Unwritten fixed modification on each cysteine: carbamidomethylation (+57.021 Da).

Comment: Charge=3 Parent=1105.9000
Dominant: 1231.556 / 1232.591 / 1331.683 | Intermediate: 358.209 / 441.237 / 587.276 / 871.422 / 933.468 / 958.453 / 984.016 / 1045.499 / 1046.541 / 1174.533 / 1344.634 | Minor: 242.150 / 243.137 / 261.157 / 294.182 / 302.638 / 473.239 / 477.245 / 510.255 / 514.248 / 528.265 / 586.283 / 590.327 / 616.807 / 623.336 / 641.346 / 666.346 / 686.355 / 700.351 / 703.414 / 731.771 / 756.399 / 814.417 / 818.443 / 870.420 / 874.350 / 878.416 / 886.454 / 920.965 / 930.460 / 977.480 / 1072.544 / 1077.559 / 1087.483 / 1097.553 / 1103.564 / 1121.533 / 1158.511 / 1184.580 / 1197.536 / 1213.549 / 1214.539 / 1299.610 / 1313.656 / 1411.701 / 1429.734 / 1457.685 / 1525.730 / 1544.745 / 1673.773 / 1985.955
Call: PIHELLDDLGEVPTIESLIGESSGNLNDPNK
ID confidence: 99%
Elemental formula: C143H231N37O53 | Monoisotopic mass: 3314.6518 Da | Share of listed intensity explained: 76% | Protein match: Ras GTPase-activating-like protein IQGAP1 (IQGAP1, P46940) | Position in protein: 1323-1353 | Residues whose order the peaks leave open: P1-E4, P13-I15, S17-L18, N30-K31
Marked peaks:
- 261.157: y2
- 358.209: y3
- 473.239: y4
- 587.276: y5
- 700.351: y6
- 814.417: y7
- 871.422: y8
- 958.453: y9
- 1045.499: y10
- 1174.533: y11
- 1231.556: y12
- 1344.634: y13
- 1544.745: y15
- 1673.773: y16
- 477.245: b4
- 590.327: b5
- 703.414: b6
- 818.443: b7
- 933.468: b8
- 1046.541: b9
- 1103.564: b10
- 1232.591: b11
- 616.807: b11²⁺
- 1331.683: b12
- 666.346: b12²⁺
- 886.454: b16²⁺
- 514.248: y10-H2O²⁺
- 1213.549: y12-H2O
- 1214.539: y12-NH3
- 1411.701: y27-NH3²⁺
- 1313.656: b12-H2O
- 756.399: b14-H2O²⁺
- 920.965: b17-H2O²⁺
- 528.265: int PTIES
- 641.346: int PTIESL

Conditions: Biological source: Homo sapiens. Conditions of this sample: strain: OVISE; material: cultured cells; genotype: ARID1A mutant with tet-inducible wild-type ARID1A; treatment: doxycycline (ARID1A induction); dose: 1 µg/ml; time: 96 h; medium: RPMI 1640 with 10% fetal calf serum. Fragmented using HCD.